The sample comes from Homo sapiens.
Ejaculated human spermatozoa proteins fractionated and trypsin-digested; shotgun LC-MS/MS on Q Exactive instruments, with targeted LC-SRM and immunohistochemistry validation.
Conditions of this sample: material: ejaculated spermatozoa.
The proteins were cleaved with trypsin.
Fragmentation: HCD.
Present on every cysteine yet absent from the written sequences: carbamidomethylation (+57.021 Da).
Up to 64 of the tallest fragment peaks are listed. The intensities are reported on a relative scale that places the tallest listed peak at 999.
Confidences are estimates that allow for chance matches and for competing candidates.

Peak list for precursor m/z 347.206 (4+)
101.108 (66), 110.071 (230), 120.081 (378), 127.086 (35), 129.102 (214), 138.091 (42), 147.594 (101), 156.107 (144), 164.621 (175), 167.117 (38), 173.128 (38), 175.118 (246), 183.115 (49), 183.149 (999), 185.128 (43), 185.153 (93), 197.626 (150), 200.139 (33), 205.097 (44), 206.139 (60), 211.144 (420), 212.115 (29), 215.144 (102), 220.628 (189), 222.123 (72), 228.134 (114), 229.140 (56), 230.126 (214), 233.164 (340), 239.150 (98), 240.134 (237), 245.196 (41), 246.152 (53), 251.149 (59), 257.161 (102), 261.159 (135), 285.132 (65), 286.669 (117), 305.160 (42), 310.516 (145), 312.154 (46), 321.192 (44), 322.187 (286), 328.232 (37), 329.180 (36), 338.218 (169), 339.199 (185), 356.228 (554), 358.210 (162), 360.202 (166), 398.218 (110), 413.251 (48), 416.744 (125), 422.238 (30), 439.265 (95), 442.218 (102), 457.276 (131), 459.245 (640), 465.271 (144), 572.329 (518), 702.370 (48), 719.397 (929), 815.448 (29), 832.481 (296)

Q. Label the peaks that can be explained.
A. 175.118 -> y1+ +R, 322.187 -> y2+ +F, 459.245 -> y3+ +H, 230.126 -> y3++, 572.329 -> y4+ +I, 286.669 -> y4++, 719.397 -> y5+ +F, 360.202 -> y5++, 832.481 -> y6+ +L, 416.744 -> y6++, 465.271 -> y7++ +P, 310.516 -> y7+++, 257.161 -> b2+ +KQ, 356.228 -> b3+ +V, 457.276 -> b4+ +T, 229.140 -> b4++, 305.160 -> y2-NH3+, 442.218 -> y3-NH3+, 702.370 -> y5-NH3+, 815.448 -> y6-NH3+, 239.150 -> b2-H2O+, 240.134 -> b2-NH3+, 120.081 -> b2-H2O++, 338.218 -> b3-H2O+, 339.199 -> b3-NH3+, 439.265 -> b4-H2O+, 220.628 -> b4-NH3++, 101.108 -> a1+, 328.232 -> a3+, 183.149 -> internal PL-CO, 200.139 -> internal QV-CO, 211.144 -> internal PL, 228.134 -> internal QV, 233.164 -> internal LF-CO, 251.149 -> internal IH, 261.159 -> internal LF, 285.132 -> internal HF, 329.180 -> internal QVT, 358.210 -> internal PLF, 398.218 -> internal FIH, 110.071 -> Imm-H

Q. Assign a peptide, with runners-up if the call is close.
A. KQVTPLFIHFR [0.99]

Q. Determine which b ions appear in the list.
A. b2, b3 and b4.

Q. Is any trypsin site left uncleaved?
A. 1: after K1.